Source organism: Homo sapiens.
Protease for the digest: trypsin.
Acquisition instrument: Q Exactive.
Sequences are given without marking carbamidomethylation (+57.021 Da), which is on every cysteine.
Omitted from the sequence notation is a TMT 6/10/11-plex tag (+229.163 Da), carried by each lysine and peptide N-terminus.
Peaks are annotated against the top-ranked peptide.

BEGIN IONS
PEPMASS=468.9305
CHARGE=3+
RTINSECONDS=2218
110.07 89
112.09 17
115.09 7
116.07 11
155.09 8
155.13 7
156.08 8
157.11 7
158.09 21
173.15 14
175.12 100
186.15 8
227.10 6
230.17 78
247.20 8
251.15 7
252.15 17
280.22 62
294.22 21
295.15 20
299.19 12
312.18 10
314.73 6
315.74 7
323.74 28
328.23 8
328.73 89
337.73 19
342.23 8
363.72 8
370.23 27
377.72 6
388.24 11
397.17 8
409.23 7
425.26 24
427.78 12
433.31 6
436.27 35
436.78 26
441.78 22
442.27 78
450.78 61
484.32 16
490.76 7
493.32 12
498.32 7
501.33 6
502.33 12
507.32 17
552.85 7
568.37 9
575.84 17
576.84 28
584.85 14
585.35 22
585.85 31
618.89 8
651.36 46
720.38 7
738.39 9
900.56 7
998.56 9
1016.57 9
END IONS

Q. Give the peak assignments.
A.
175.12: y1
312.18: y2
425.26: y3
651.36: y5
294.22: b1^2+
377.72: b2^2+
490.76: b4^2+
157.11: y1-18
158.09: y1-17
295.15: y2-17
720.38: y6-98
328.73: b2-98^2+
441.78: b4-98^2+
498.32: b5-98^2+
436.27: p-98^3+
110.07: imm(H)
112.09: imm(R-17)
230.17: tag ion

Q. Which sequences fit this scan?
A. KS(ph)PEIHR
Posterior probability: 99%
Alternative assignments: none found

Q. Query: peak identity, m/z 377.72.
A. m/z 377.72 is identified as b2^2+, representing the first 2 residues (KS), charge 2+.